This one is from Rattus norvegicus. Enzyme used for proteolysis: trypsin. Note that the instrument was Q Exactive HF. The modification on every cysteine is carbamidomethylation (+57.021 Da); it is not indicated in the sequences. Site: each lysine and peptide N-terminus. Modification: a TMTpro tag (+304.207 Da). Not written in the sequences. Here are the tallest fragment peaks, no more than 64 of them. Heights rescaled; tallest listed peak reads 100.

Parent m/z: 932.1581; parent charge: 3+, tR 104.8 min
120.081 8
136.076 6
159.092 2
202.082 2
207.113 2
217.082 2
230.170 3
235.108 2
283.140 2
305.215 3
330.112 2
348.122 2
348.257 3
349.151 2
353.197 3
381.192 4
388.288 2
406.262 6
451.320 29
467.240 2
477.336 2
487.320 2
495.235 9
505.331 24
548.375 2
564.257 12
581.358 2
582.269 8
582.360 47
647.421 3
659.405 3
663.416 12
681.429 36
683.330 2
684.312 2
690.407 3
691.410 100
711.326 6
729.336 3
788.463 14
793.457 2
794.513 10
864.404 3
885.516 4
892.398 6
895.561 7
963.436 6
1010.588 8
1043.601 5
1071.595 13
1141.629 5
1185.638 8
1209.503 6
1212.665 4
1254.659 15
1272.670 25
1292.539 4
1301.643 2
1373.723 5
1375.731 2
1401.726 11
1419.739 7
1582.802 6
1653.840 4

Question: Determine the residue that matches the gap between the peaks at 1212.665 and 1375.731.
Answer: With a residue mass of 163.063, tyrosine (Y) matches the gap of 163.066.

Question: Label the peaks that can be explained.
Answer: Imm-F 120.081, Imm-Y 136.076, Imm-W 159.092, NS internal 202.082, SF-CO internal 207.113, DT internal 217.082, SF internal 235.108, cleaved tag 305.215, MDT-H2O internal 330.112, MDT internal 348.122, NSF internal 349.151, WPP internal 381.192, b1 406.262, y1 451.320, a2 477.336, b2-H2O 487.320, PPWN internal 495.235, b2 505.331, PPWNS internal 582.269, y2 582.360, a3 663.416, y3 681.429, b3 691.410, PPWNSF internal 729.336, b4 788.463, y4 794.513, b5 885.516, y5 895.561, y6 1010.588, a6 1043.601, b6 1071.595, y7 1141.629, b7 1185.638, y8 1212.665, b8-H2O 1254.659, b8 1272.670, y9 1375.731, b9-H2O 1401.726, b9 1419.739, b10 1582.802, b11 1653.840

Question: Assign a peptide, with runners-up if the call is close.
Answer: TVWPPWNSFYAMDTLVMK 0.99

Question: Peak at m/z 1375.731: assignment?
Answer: m/z 1375.731 is due to y9, that is, the last 9 residues (YAMDTLVMK), charge 1+.

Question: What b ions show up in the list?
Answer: b1, b2, b3, b4, b5, b6, b7, b8, b9, b10 and b11.